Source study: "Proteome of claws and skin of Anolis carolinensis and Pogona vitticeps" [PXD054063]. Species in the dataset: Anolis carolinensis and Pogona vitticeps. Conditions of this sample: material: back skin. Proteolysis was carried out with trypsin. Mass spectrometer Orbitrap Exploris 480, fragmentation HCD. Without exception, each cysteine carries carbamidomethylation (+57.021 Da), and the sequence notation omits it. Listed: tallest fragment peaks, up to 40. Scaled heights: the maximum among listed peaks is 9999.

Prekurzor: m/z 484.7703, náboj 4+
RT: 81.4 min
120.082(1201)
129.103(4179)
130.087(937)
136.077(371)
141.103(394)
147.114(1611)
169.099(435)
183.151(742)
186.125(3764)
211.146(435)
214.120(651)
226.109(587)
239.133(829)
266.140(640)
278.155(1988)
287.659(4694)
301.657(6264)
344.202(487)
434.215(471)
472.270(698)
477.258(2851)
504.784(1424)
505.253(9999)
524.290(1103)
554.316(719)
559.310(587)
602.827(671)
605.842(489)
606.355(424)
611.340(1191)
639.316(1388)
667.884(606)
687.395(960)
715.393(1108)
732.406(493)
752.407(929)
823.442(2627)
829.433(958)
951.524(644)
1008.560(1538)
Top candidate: YRGGAPLNVGKALDFVMK
Est. probability: 0.99
Other candidates: nothing close
Modifications: none
Chemical formula: C88H142N24O23S
Monoisotopic mass: 1935.0400 Da
Precursor mass error: +6.2 ppm
From protein: Collagen alpha-3(VI) chain isoform X2 (COL6A3, A0A6J0UD58)
Location: 1512-1529
Protein's organism: Pogona vitticeps
Order not shown by the fragments: Y1-G4, G10-K11, F15-V16
Ions assigned: 120.08: F immonium; 129.10: y1-H2O; 130.09: y1-NH3; 136.08: Y immonium; 141.10: AP-CO internal; 147.11: y1; 169.10: AP internal; 183.15: PL-CO internal; 186.13: GK internal; 211.15: PL internal; 214.12: NV internal; 278.16: y2; 301.66: b6++; 434.22: b4; 477.26: a5; 504.78: y9++; 505.25: b5; 524.29: y4; 554.32: y10++; 602.83: y11-NH3++; 611.34: y11++; 639.32: y5; 667.88: y12++; 687.40: a7; 715.39: b7; 752.41: y6; 823.44: y7; 829.43: b8; 1008.56: y9